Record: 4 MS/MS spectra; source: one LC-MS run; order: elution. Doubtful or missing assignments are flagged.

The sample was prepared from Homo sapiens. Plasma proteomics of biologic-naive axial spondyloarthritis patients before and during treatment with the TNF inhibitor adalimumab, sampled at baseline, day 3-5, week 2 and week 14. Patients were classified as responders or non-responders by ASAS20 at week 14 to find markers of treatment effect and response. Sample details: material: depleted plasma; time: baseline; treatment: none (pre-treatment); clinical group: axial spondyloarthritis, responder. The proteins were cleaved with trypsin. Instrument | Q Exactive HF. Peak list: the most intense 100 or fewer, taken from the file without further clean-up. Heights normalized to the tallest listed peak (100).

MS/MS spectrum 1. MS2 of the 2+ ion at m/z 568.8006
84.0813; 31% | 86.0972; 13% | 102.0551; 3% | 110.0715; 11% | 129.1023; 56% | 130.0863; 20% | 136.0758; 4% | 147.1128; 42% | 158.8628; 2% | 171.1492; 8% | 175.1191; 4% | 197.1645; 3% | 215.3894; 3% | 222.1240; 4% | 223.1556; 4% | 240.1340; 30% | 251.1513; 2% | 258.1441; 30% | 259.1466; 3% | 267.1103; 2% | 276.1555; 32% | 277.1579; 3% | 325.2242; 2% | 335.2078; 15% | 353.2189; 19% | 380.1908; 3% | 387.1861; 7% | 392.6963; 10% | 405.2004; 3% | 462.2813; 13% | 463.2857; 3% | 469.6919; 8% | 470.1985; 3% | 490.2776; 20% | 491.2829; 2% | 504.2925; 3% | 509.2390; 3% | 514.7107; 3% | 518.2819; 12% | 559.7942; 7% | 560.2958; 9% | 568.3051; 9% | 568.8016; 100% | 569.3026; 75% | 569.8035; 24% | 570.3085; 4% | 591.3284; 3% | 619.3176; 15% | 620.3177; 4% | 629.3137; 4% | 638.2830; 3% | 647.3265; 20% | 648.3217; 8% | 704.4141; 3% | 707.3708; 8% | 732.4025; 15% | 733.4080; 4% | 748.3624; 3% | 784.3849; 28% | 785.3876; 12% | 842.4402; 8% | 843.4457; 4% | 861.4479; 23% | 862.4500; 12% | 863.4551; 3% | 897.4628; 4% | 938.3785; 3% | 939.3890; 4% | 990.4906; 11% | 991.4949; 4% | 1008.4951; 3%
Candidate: LKQ[Ammonia-loss]HLEEEK
Confidence: 0.65
Next best: LKQ[Ammonia-loss]HELEEK (0.05)
Two adjacent residues could be the other way round.
Neutral mass: 1135.587 Da
Fragment ions for the first candidate: 147.1128 (y1) | 276.1555 (y2) | 405.2004 (y3) | 647.3265 (y5) | 784.3849 (y6) | 392.6963 (y6++) | 353.2189 (b3) | 490.2776 (b4) | 732.4025 (b6) | 861.4479 (b7) | 990.4906 (b8) | 129.1023 (y1-H2O) | 130.0863 (y1-NH3) | 258.1441 (y2-H2O) | 387.1861 (y3-H2O) | 629.3137 (y5-H2O) | 335.2078 (b3-H2O) | 325.2242 (a3) | 462.2813 (a4) | 704.4141 (a6) | 559.7942 (precursor-H2O++) | 568.8016 (precursor++) | 223.1556 (int. HL-CO) | 240.1340 (int. KQ[Ammonia-loss]) | 251.1513 (int. HL) | 380.1908 (int. HLE) | 509.2390 (int. HLEE) | 84.0813 (immonium K-NH3) | 86.0972 (immonium L/I) | 102.0551 (immonium E) | 110.0715 (immonium H) | 259.1466 (y2-H2O isotope) | 277.1579 (y2 isotope) | 463.2857 (a4 isotope) | 491.2829 (b4 isotope) | 560.2958 (precursor-H2O++ isotope) | 569.3026 (precursor++ isotope) | 569.8035 (precursor++ 2nd isotope) | 570.3085 (precursor++ 3rd isotope) | 733.4080 (b6 isotope) | 785.3876 (y6 isotope) | 862.4500 (b7 isotope) | 863.4551 (b7 2nd isotope) | 991.4949 (b8 isotope)

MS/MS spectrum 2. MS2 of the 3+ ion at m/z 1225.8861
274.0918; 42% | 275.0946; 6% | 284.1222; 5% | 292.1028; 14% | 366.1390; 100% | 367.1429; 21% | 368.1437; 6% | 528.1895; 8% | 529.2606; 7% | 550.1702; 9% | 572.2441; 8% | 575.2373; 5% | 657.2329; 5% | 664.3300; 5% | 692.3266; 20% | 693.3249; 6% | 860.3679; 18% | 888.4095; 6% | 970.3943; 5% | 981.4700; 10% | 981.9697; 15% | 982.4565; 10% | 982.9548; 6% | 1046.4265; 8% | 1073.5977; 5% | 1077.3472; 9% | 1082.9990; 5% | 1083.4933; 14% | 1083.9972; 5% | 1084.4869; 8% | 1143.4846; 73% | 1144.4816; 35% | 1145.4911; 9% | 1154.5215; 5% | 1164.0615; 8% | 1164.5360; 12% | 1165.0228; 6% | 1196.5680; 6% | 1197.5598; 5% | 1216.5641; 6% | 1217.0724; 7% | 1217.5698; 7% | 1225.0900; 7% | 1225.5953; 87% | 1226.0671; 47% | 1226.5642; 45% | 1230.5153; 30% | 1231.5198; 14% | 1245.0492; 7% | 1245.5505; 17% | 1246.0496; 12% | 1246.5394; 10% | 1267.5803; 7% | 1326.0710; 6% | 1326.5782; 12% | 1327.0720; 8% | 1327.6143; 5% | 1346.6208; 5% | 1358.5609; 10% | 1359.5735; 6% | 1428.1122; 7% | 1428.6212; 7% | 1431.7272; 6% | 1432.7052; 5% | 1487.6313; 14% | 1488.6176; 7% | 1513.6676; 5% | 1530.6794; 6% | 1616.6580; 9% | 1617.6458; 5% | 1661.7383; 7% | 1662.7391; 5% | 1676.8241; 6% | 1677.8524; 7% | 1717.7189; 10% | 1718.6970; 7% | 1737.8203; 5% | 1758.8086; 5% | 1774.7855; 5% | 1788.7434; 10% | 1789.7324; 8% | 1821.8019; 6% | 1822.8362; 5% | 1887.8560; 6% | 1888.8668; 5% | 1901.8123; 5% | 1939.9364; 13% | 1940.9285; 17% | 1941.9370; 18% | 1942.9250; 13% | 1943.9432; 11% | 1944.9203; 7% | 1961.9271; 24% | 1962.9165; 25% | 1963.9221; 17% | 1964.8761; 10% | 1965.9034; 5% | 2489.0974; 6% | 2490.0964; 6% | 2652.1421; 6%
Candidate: ADDKVYPGEQYTYMLLATEEQSPGEGD[Dehydrated]GNC[Carbamidomethyl]VTR
Confidence: 0.80
Neutral mass: 3674.636 Da
Fragment ions: 860.3679 (y8) | 1046.4265 (y10) | 1143.4846 (y11) | 572.2441 (y11++) | 1230.5153 (y12) | 1358.5609 (y13) | 1487.6313 (y14) | 1616.6580 (y15) | 1717.7189 (y16) | 1788.7434 (y17) | 1901.8123 (y18) | 529.2606 (b5) | 692.3266 (b6) | 1530.6794 (b13) | 1661.7383 (b14) | 1774.7855 (b15) | 1887.8560 (b16) | 1513.6676 (b13-NH3) | 1940.9285 (b17-H2O) | 1428.1122 (b26-H2O++) | 664.3300 (a6) | 284.1222 (int. PGE) | 693.3249 (b6 isotope) | 1144.4816 (y11 isotope) | 1145.4911 (y11 2nd isotope) | 1231.5198 (y12 isotope) | 1359.5735 (y13 isotope) | 1428.6212 (b26-H2O++ isotope) | 1662.7391 (b14 isotope) | 1789.7324 (y17 isotope) | 1888.8668 (b16 isotope) | 1941.9370 (b17-H2O isotope) | 1942.9250 (b17-H2O 2nd isotope) | 1943.9432 (b17-H2O 3rd isotope)

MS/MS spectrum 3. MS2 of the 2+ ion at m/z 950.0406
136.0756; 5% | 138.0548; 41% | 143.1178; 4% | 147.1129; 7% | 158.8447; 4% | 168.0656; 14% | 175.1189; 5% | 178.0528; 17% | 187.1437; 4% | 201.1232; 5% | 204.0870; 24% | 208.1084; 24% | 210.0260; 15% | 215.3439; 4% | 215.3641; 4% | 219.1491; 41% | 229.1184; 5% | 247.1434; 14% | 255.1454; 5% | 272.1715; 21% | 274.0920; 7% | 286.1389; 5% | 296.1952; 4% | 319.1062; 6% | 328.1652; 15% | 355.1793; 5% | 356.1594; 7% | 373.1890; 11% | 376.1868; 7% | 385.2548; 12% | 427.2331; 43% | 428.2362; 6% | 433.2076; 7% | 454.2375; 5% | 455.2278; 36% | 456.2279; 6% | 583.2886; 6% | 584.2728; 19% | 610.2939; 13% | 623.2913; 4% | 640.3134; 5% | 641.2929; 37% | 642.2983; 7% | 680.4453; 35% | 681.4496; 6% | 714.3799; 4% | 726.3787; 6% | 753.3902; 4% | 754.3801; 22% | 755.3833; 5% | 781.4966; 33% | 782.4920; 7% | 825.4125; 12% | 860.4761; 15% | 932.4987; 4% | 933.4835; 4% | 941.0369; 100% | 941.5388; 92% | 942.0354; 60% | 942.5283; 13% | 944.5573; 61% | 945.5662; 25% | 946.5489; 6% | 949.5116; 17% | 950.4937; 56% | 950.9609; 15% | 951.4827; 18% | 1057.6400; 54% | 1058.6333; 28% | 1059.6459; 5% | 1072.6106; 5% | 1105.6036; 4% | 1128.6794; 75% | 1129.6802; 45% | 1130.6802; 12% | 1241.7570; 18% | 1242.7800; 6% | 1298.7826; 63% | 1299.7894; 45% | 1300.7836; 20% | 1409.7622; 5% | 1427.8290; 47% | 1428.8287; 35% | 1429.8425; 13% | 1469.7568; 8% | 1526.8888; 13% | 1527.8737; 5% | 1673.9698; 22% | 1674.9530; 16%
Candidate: QPFVQ[Deamidated]GLALYTPVVLPR
Confidence: 0.99
Molecular formula: C91H143N21O23 | Bond coverage: 13 of 16 | From protein: Angiotensinogen (AGT, P01019) | Neutral mass: 1898.067 Da
Fragment ions: 175.1189 (y1) | 272.1715 (y2) | 385.2548 (y3) | 680.4453 (y6) | 781.4966 (y7) | 944.5573 (y8) | 1057.6400 (y9) | 1128.6794 (y10) | 1241.7570 (y11) | 1298.7826 (y12) | 1427.8290 (y13) | 1526.8888 (y14) | 1673.9698 (y15) | 373.1890 (b3) | 255.1454 (y2-NH3) | 208.1084 (b2-H2O) | 355.1793 (b3-H2O) | 356.1594 (b3-NH3) | 455.2278 (b4-NH3) | 583.2886 (b5-H2O) | 584.2728 (b5-NH3) | 640.3134 (b6-H2O) | 641.2929 (b6-NH3) | 753.3902 (b7-H2O) | 754.3801 (b7-NH3) | 825.4125 (b8-NH3) | 941.0369 (precursor-H2O++) | 201.1232 (int. VQ[Deamidated]-CO) | 219.1491 (int. FV-CO) | 229.1184 (int. VQ[Deamidated]) | 247.1434 (int. FV) | 286.1389 (int. VQ[Deamidated]G) | 296.1952 (int. PVV) | 376.1868 (int. FVQ[Deamidated]) | 433.2076 (int. FVQ[Deamidated]G) | 136.0756 (immonium Y) | 456.2279 (b4-NH3 isotope) | 642.2983 (b6-NH3 isotope) | 681.4496 (y6 isotope) | 755.3833 (b7-NH3 isotope) | 941.5388 (precursor-H2O++ isotope) | 942.0354 (precursor-H2O++ 2nd isotope) | 945.5662 (y8 isotope) | 1129.6802 (y10 isotope) | 1130.6802 (y10 2nd isotope) | 1299.7894 (y12 isotope) | 1300.7836 (y12 2nd isotope) | 1428.8287 (y13 isotope) | 1429.8425 (y13 2nd isotope)

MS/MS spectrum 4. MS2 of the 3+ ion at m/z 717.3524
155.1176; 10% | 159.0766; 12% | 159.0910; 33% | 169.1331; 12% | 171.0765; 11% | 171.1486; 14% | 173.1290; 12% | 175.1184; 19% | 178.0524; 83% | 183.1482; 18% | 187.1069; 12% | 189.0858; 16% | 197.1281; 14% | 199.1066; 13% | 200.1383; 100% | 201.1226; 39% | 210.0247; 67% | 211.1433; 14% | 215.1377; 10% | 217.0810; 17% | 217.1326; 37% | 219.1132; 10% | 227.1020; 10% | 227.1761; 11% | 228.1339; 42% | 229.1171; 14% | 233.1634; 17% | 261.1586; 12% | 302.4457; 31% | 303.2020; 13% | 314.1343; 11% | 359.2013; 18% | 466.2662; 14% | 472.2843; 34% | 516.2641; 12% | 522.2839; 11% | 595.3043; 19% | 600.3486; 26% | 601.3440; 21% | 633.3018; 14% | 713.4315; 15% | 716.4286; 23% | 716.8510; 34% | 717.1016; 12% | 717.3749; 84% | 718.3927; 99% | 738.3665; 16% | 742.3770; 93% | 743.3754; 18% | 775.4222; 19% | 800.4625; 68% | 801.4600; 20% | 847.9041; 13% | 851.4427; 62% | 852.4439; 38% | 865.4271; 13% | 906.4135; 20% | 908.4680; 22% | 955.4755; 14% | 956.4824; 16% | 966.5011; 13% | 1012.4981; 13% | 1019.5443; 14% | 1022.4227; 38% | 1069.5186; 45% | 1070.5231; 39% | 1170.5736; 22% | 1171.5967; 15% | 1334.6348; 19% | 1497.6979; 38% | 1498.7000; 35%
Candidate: DTPFGTFTLTGGNVFEYGVK
Confidence: 0.99
Molecular formula: C100H144N22O31 | Bond coverage: 10 of 19 | From protein: Complement factor H (CFH, P08603) | Neutral mass: 2149.035 Da
Fragment ions: 303.2020 (y3) | 466.2662 (y4) | 595.3043 (y5) | 742.3770 (y6) | 955.4755 (y8) | 1012.4981 (y9) | 1069.5186 (y10) | 1170.5736 (y11) | 217.0810 (b2) | 314.1343 (b3) | 189.0858 (a2) | 743.3754 (y6 isotope) | 956.4824 (y8 isotope) | 1070.5231 (y10 isotope)